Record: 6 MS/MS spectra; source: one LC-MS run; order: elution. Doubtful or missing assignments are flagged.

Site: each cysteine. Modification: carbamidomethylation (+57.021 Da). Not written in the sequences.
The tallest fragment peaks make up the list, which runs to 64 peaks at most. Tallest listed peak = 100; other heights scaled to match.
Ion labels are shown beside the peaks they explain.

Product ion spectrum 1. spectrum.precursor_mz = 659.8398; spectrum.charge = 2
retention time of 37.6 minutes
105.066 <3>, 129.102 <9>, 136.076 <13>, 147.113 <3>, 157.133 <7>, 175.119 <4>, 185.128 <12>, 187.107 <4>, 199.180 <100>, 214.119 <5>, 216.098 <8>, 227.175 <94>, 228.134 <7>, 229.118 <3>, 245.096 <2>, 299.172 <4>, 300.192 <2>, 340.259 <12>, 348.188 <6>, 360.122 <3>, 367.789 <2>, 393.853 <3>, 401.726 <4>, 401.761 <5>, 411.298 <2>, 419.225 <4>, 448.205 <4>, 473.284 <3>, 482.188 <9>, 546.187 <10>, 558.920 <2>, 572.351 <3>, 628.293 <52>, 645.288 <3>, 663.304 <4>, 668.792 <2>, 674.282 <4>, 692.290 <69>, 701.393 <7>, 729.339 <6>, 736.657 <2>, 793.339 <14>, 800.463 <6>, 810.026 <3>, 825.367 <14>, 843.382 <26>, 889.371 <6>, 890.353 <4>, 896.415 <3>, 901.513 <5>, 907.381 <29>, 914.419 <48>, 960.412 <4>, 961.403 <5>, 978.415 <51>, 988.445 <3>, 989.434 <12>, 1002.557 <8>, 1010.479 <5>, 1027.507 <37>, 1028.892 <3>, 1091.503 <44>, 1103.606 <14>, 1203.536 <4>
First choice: no reliable match
Part of the spectrum fits: ILIANTPM[Oxidation]DADK (2+), giving 147.11: y1, 227.18: b2, 340.26: b3, 411.30: b4, 448.21: y4, 692.29: y6, 793.34: y7, 907.38: y8, 978.42: y9, 1091.50: y10

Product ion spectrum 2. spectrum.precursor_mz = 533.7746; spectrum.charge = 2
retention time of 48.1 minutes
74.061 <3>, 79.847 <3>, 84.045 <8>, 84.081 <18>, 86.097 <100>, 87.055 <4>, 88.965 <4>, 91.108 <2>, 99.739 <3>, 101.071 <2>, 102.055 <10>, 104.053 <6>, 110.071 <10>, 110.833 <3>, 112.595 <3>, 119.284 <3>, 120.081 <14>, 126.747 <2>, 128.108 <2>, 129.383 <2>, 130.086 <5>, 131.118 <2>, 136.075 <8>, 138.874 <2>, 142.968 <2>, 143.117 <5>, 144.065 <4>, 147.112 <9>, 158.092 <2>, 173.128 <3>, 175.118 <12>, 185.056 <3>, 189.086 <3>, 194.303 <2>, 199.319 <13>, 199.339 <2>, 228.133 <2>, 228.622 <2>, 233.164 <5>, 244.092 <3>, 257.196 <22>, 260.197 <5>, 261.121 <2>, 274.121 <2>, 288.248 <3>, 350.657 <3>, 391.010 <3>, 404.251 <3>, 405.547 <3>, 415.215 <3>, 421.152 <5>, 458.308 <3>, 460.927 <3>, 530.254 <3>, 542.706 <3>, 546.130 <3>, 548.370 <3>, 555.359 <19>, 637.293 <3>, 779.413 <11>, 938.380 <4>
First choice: no confident match

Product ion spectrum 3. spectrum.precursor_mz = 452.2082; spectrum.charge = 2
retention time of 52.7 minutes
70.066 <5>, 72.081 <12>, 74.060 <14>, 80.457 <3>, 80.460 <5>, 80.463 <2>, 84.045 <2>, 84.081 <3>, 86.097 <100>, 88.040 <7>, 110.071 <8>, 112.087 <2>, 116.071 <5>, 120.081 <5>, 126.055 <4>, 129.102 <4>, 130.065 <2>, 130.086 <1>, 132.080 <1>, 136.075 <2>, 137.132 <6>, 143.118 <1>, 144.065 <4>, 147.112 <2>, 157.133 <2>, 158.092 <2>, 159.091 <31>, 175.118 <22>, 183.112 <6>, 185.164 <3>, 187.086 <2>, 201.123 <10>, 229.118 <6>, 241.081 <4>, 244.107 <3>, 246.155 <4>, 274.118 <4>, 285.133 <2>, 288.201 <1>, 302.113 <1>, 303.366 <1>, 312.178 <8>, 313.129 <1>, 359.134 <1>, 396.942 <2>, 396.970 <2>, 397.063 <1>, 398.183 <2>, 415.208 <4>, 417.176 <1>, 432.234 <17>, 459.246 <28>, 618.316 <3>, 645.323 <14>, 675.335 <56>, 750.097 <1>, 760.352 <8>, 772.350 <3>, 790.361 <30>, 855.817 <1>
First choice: none found

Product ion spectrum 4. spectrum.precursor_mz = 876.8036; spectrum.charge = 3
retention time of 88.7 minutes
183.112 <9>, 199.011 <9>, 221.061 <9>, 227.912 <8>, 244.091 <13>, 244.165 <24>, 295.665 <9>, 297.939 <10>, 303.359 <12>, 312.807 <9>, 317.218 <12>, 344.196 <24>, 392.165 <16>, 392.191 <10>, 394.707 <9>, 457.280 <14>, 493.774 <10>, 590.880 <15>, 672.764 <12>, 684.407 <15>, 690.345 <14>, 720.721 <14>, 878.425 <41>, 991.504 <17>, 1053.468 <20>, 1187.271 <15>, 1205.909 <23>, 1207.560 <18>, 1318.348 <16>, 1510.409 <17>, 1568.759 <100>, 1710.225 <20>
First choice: no reliable match

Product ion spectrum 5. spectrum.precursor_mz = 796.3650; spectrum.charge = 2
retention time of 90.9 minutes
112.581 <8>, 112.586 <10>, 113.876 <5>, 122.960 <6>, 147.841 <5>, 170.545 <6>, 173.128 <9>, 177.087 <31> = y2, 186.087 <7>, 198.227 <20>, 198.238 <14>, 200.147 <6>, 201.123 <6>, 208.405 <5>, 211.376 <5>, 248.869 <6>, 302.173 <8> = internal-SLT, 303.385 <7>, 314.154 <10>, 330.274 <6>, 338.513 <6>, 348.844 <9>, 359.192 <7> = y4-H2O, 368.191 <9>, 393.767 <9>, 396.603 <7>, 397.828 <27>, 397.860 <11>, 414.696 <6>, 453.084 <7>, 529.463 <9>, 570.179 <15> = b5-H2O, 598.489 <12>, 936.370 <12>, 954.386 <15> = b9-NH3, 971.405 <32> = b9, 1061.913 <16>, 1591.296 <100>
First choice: ENNDDVVNAIMSLTG - uncertain, 60%

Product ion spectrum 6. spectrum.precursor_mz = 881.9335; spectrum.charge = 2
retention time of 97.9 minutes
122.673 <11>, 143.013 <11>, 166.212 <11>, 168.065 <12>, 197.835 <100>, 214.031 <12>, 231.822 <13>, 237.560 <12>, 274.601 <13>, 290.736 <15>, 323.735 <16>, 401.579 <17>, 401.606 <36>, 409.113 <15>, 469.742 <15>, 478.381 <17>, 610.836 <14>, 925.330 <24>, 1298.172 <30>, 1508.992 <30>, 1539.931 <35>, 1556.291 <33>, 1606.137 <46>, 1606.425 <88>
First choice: none found

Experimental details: Taxon: Schistosoma mansoni. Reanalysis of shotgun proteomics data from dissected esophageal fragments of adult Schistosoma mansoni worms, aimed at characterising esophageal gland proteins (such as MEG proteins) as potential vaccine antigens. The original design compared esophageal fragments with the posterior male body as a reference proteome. Experimental condition: material: esophageal fragment of adult worm; time: adult, 45 days after mouse infection. The peptides result from digestion with trypsin. MS instrument: Q Exactive HF.